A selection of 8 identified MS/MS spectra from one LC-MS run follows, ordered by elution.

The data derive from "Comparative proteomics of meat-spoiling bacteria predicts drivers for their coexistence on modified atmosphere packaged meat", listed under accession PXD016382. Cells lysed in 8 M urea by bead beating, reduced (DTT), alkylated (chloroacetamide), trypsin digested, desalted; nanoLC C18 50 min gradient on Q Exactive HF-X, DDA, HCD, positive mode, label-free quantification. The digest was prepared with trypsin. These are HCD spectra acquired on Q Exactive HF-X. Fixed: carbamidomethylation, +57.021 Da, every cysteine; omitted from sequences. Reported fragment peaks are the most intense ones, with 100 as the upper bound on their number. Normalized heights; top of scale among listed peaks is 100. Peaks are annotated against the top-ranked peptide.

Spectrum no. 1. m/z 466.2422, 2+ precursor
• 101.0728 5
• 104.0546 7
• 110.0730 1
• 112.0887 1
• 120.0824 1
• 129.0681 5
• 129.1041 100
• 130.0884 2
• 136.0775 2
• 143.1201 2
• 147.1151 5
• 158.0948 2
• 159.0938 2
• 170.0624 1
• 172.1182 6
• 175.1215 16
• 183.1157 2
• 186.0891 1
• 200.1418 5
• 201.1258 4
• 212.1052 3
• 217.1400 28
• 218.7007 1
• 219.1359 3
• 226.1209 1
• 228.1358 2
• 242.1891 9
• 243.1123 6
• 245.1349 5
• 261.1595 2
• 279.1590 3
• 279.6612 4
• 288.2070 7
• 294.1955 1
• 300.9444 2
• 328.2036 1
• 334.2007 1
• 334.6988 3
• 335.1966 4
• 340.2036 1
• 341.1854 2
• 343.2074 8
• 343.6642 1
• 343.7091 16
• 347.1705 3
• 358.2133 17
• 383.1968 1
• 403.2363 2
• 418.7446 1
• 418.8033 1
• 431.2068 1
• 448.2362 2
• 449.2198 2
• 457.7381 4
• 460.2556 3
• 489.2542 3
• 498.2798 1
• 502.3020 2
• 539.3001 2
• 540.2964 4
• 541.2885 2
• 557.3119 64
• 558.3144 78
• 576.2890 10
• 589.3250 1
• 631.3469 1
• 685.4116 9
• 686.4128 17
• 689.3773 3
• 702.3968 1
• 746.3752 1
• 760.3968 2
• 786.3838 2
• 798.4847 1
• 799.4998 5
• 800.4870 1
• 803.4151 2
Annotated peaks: y1 at 147.1151, y2 at 261.1595, y3 at 358.2133, y4 at 489.2542, y4²⁺ at 245.1349, y5 at 576.2890, y6 at 689.3773, y7 at 803.4151, b2 at 129.0681, b3 at 243.1123, y1-H2O at 129.1041, y1-NH3 at 130.0884, y3-H2O at 340.2036, y3-NH3 at 341.1854, a2 at 101.0728, imm. M at 104.0546
Best match: GANLSMPNK (0.90)

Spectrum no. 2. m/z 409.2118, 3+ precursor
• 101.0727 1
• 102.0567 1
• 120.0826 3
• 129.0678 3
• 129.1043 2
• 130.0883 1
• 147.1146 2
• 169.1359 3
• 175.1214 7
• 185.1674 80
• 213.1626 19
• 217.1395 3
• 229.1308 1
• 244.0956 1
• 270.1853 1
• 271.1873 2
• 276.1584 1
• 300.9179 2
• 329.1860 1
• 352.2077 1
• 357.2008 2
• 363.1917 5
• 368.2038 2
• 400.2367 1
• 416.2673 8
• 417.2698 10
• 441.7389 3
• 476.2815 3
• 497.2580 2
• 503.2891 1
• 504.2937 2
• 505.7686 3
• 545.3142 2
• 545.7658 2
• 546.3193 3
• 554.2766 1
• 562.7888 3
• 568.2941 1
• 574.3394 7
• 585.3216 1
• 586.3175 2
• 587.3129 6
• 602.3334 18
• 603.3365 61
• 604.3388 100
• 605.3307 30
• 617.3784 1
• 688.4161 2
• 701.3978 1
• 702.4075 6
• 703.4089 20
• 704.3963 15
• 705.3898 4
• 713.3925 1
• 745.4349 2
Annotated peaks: y1 at 175.1214, y5²⁺ at 368.2038, y6²⁺ at 441.7389, y7²⁺ at 505.7686, y8²⁺ at 562.7888, y7-NH3²⁺ at 497.2580, y8-NH3²⁺ at 554.2766, imm. Q at 101.0727, imm. E at 102.0567, imm. F at 120.0826
Best match: TNQFQEFRR (0.90)
Likely interfering peptide: LVGEGIAR, charge 2, m/z 407.75; its peaks: b2 at 213.1626, b3 at 270.1853, y4 at 416.2673, y5 at 545.3142, y6 at 602.3334

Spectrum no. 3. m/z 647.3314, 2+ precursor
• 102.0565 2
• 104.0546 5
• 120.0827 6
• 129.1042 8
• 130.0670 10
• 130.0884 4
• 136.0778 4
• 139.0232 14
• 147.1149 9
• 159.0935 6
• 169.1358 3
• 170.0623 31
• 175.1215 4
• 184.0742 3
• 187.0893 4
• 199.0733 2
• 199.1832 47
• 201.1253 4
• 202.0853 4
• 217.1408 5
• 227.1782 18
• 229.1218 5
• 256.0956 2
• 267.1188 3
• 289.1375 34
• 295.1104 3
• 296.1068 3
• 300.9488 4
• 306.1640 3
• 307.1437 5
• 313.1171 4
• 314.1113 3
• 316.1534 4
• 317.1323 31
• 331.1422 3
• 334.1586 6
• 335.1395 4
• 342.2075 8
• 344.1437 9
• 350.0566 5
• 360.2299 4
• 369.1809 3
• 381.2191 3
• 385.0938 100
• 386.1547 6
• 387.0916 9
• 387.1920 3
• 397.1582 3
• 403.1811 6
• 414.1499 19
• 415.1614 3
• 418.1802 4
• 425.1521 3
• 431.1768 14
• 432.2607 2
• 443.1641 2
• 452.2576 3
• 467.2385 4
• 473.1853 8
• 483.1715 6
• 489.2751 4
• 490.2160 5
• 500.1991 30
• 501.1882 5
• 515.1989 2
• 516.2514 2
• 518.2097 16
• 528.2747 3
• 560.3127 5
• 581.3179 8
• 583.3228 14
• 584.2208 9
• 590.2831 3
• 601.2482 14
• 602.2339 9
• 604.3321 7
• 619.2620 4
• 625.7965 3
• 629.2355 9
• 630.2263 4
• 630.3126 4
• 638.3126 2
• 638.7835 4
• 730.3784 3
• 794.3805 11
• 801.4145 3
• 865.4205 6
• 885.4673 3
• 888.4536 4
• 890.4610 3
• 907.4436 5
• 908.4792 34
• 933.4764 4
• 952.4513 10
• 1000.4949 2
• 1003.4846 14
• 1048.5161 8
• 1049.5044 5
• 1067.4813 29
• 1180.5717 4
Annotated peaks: y1 at 147.1149, y3 at 360.2299, y4 at 489.2751, y5 at 560.3127, y7 at 794.3805, y8 at 865.4205, y9 at 952.4513, y10 at 1067.4813, y11 at 1180.5717, b2 at 227.1782, b3 at 342.2075, y1-H2O at 129.1042, y1-NH3 at 130.0884, y6-NH3 at 630.3126, y7-CH4SO at 730.3784, y9-CH4SO at 888.4536, y10-CH4SO at 1003.4846, a2 at 199.1832, internal LDS at 316.1534, internal LDSA at 387.1920, imm. E at 102.0565, imm. M at 104.0546
Best match: LLDSAM[+15.9949]SAENVK (0.99)

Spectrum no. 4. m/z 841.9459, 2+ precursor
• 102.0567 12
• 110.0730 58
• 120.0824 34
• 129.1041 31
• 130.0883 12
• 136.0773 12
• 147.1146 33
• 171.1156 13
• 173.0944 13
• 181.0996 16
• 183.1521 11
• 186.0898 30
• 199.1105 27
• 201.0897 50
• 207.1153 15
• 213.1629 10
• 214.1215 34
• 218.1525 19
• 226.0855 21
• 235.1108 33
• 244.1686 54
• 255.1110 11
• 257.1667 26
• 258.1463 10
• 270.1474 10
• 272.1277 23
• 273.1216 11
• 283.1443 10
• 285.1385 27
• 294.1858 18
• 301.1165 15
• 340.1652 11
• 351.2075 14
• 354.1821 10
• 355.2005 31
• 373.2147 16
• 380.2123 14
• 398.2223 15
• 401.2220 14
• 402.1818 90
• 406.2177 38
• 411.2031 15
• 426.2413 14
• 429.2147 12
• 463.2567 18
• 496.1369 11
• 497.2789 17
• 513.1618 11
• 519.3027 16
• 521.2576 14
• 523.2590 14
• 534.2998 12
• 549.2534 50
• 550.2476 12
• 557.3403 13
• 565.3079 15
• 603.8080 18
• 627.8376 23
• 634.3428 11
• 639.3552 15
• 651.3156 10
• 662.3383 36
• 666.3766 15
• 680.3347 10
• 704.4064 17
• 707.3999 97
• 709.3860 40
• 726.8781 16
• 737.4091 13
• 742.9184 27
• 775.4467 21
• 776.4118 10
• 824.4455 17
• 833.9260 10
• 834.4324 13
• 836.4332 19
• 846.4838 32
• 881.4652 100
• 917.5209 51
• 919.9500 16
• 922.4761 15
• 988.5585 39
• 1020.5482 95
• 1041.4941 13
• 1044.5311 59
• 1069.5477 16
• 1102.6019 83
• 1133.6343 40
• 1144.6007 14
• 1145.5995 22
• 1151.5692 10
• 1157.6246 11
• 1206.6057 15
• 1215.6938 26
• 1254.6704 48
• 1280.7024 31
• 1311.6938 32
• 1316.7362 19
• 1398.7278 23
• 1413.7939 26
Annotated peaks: y1 at 147.1146, y2 at 218.1525, y4 at 406.2177, y5 at 519.3027, y6 at 666.3766, y7 at 737.4091, y8 at 824.4455, y9 at 881.4652, y10 at 1044.5311, y11 at 1157.6246, y12 at 1254.6704, y12²⁺ at 627.8376, y13 at 1311.6938, y14 at 1398.7278, b3 at 214.1215, b6 at 429.2147, b8 at 639.3552, y1-NH3 at 130.0883, y15-NH3²⁺ at 726.8781, b5-H2O at 354.1821, b6-H2O at 411.2031, a2 at 129.1041, a6 at 401.2220, internal GGA at 186.0898, internal GGAS at 273.1216, internal SGPL at 355.2005, imm. F at 120.0824, imm. Y at 136.0773
Best match: VGGASGPLYGSAFIGMAK (0.99)

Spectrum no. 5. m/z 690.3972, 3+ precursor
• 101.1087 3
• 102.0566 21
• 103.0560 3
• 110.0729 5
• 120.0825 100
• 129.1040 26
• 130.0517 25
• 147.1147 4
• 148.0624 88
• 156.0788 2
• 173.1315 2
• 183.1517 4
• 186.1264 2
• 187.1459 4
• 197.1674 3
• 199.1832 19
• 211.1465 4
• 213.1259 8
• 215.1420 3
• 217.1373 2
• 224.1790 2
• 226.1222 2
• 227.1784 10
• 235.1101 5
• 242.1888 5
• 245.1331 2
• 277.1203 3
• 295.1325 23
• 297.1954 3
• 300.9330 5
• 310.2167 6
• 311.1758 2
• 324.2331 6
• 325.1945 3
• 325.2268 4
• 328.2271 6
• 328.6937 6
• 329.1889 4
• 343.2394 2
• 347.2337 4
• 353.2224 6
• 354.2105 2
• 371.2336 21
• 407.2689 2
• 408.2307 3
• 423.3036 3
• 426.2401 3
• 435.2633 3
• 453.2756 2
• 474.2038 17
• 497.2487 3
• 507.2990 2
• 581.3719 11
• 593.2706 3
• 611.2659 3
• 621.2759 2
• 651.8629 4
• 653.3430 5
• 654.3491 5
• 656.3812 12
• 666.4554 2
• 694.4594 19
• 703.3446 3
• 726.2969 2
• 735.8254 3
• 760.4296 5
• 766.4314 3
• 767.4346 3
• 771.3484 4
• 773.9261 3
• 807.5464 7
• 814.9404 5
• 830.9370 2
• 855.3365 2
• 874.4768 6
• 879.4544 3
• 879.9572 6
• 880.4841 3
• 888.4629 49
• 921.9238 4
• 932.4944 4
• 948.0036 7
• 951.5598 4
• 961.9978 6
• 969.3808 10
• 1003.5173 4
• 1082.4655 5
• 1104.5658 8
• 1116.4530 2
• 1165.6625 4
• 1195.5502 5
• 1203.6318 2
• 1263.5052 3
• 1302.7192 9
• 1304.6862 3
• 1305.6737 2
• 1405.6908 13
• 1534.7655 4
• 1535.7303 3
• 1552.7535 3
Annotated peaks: y1 at 147.1147, y3 at 347.2337, y7 at 760.4296, y8 at 874.4768, y9 at 1003.5173, y10 at 1104.5658, y11 at 1203.6318, y12 at 1304.6862, y16²⁺ at 814.9404, b2 at 227.1784, b3 at 328.2271, y1-H2O at 129.1040, b3-H2O at 310.2167, b4-H2O at 423.3036, a2 at 199.1832, imm. K at 101.1087, imm. E at 102.0566
Best match: IITIPAGVTVTENGNEITVK (0.90)
Likely interfering peptide: KIEPILINEDHPFGGDFE, charge 3, m/z 690.69; its peaks: y1 at 148.0624, b2 at 242.1888, y2 at 295.1325, b3 at 371.2336, b5 at 581.3719, b6 at 694.4594, b7 at 807.5464, b10 at 1165.6625, y11 at 1263.5052, b11 at 1302.7192

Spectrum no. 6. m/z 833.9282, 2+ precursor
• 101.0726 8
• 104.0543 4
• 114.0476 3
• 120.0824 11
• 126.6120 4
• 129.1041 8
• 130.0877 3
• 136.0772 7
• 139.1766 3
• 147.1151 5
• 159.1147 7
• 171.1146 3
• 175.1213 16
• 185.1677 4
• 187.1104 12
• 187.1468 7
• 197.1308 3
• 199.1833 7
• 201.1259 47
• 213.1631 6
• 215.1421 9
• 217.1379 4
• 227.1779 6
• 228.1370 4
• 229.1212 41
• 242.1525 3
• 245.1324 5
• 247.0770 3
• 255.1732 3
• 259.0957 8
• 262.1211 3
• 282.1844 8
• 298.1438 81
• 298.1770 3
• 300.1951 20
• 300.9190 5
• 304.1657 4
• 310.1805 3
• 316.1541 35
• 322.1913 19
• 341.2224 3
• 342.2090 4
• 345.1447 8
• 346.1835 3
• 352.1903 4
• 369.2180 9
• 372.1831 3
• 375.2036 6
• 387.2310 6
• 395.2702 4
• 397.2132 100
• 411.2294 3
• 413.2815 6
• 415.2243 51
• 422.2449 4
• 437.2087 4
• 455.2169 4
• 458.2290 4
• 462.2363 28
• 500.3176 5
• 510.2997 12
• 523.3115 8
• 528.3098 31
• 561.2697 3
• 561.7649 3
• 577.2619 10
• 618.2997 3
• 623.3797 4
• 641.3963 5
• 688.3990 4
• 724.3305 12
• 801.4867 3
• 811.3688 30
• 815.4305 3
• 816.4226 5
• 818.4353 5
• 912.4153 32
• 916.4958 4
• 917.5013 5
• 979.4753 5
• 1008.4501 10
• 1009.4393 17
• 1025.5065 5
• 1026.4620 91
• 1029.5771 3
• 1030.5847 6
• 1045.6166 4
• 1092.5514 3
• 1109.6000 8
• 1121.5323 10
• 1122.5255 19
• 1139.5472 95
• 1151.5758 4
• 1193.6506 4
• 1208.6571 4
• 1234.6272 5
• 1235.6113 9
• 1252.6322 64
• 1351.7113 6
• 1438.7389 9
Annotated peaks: y1 at 175.1213, y2 at 304.1657, y3 at 375.2036, y4 at 462.2363, y5 at 577.2619, y6 at 724.3305, y7 at 811.3688, y8 at 912.4153, y9 at 1026.4620, y10 at 1139.5472, y11 at 1252.6322, y12 at 1351.7113, y13 at 1438.7389, b2 at 229.1212, b3 at 316.1541, b4 at 415.2243, b5 at 528.3098, b6 at 641.3963, y9-H2O at 1008.4501, y9-NH3 at 1009.4393, y10-H2O at 1121.5323, y10-NH3 at 1122.5255, y10-H2O²⁺ at 561.2697, y10-NH3²⁺ at 561.7649, y11-H2O at 1234.6272, y11-NH3 at 1235.6113, b3-H2O at 298.1438, b4-H2O at 397.2132, b5-H2O at 510.2997, b6-H2O at 623.3797, a2 at 201.1259, a4 at 387.2310, a5 at 500.3176, internal SV-CO at 159.1147, internal VI-CO at 185.1677, internal SV at 187.1104, internal IL-CO at 199.1833, internal VI at 213.1631, internal IL at 227.1779, internal LN at 228.1370, internal ISV-H2O at 282.1844, internal ISV at 300.1951, internal ILN at 341.2224, internal ISVI at 413.2815, imm. F at 120.0824
Best match: DISVILNTSFDSAER (0.99)

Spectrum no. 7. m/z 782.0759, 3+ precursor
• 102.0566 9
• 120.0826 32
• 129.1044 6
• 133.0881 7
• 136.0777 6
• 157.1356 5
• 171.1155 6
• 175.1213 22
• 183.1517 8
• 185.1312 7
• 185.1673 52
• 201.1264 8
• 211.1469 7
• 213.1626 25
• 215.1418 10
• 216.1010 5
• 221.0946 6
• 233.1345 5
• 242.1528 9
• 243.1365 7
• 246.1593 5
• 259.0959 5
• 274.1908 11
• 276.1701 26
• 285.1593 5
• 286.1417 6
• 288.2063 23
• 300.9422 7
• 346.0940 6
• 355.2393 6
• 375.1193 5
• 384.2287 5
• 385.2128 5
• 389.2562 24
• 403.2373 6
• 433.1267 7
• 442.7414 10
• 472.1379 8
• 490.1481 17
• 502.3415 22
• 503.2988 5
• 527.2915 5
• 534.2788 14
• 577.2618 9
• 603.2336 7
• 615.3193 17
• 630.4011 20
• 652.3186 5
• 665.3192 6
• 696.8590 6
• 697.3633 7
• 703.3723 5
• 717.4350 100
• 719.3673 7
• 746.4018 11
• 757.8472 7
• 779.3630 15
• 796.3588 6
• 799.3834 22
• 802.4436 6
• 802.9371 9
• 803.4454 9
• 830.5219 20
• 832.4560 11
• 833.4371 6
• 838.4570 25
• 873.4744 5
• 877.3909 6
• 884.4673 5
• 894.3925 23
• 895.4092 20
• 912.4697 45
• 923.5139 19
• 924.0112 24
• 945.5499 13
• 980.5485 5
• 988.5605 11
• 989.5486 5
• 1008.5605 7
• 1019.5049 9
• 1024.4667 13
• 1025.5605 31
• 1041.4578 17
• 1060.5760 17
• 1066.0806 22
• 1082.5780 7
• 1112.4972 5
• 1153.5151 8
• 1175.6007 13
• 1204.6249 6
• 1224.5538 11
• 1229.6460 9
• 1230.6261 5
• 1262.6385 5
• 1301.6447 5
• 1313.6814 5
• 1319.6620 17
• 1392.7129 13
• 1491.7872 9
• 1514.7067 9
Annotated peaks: y1 at 175.1213, y2 at 276.1701, y3 at 389.2562, y4 at 502.3415, y5 at 630.4011, y6 at 717.4350, y7 at 830.5219, y8 at 945.5499, y9 at 1060.5760, y10 at 1175.6007, y11 at 1262.6385, y12 at 1319.6620, b2 at 243.1365, b6 at 652.3186, b7 at 799.3834, b8 at 912.4697, b9 at 1025.5605, b10 at 1082.5780, b14 at 1514.7067, b14²⁺ at 757.8472, y12-H2O at 1301.6447, a2 at 215.1418, internal DDD at 346.0940, internal QLL at 355.2393, internal GSDD at 375.1193, internal SDDD at 433.1267, imm. E at 102.0566, imm. F at 120.0826
Best match: LEANHSFLLGSDDDISQLLTR (0.99)
Likely interfering peptide: VLNGLGIAIVSTSEGVITDKEAR, charge 3, m/z 781.45; its peaks: b2 at 213.1626, y2 at 246.1593, b4 at 384.2287, y4 at 503.2988, y9 at 988.5605, y11 at 1204.6249, y13 at 1392.7129, y14 at 1491.7872

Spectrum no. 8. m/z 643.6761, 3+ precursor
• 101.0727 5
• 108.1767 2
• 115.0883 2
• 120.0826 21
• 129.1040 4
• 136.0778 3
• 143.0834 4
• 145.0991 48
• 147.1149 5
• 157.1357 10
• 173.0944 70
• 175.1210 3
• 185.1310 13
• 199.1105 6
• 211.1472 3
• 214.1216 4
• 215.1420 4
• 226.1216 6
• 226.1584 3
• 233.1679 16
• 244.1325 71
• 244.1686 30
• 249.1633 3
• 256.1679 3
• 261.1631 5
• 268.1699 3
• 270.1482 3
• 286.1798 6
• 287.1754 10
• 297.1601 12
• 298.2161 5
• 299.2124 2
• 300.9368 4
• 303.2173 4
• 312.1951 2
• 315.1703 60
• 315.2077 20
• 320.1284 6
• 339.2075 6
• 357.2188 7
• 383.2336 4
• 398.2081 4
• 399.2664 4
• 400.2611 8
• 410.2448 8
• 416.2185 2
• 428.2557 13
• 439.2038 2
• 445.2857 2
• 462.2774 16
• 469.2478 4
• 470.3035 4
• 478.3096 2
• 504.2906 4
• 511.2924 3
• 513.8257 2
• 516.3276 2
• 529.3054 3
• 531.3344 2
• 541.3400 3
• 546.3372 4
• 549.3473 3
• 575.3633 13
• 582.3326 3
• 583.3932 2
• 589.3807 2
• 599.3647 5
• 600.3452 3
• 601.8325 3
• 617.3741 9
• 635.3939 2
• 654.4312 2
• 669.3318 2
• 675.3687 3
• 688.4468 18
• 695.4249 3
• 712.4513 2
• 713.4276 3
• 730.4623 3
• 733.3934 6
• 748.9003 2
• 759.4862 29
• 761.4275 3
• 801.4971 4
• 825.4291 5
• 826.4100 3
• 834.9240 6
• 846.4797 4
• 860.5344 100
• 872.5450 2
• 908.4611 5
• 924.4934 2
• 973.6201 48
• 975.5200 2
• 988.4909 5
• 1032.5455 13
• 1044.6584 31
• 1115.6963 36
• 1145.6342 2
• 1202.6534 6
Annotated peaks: y1 at 175.1210, y2 at 303.2173, y4 at 531.3344, y6 at 733.3934, y7 at 846.4797, y8 at 975.5200, y9 at 1032.5455, y10 at 1145.6342, y11 at 1202.6534, y11²⁺ at 601.8325, y12²⁺ at 675.3687, y13²⁺ at 748.9003, y15²⁺ at 834.9240, y16²⁺ at 908.4611, b2 at 261.1631, y5-NH3²⁺ at 315.1703, y15-NH3²⁺ at 826.4100, a2 at 233.1679, imm. F at 120.0826
Best match: IFGDFFGLGEISDVEKR (0.90)